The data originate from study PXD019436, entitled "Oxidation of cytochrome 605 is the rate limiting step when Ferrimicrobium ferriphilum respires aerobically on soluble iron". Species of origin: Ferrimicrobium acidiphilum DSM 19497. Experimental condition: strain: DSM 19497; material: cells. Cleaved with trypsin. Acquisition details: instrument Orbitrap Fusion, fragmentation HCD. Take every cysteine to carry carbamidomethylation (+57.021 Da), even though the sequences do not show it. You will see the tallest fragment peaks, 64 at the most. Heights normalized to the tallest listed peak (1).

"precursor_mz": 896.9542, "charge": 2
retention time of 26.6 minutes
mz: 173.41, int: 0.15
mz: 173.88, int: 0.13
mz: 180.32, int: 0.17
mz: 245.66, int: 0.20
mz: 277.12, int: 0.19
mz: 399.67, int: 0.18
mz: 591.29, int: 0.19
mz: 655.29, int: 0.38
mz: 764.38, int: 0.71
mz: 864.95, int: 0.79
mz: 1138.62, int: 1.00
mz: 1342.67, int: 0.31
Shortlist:
1. ALEHGM(ox)PPTGGLGIGVDR (possible)
Precursor neutral mass: 1791.894 Da
Peak annotations:
mz: 173.41, int: 0.15 = none
mz: 173.88, int: 0.13 = none
mz: 180.32, int: 0.17 = none
mz: 245.66, int: 0.20 = none
mz: 277.12, int: 0.19 = none
mz: 399.67, int: 0.18 = none
mz: 591.29, int: 0.19 = b6-64
mz: 655.29, int: 0.38 = b6
mz: 764.38, int: 0.71 = none
mz: 864.95, int: 0.79 = p-64^2
mz: 1138.62, int: 1.00 = y12
mz: 1342.67, int: 0.31 = y14